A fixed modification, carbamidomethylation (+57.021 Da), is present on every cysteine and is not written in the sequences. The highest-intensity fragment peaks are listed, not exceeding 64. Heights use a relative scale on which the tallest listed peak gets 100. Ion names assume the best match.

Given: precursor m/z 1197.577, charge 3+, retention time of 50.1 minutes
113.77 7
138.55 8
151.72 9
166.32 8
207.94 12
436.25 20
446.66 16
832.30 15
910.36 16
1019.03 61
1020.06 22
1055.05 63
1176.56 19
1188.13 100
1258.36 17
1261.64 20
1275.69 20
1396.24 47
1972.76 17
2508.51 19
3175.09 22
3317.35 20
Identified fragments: y4 436.25 | y20^2 1019.03 | y24^2 1188.13 | y13 1275.69 | y28^2 1396.24
Assignment: EGESYSM[Oxidation]PTAFPGLAPTSPHLEGSGILDTPVTSTK (60%)

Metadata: Taxon: Homo sapiens. Method used for fragmentation: HCD.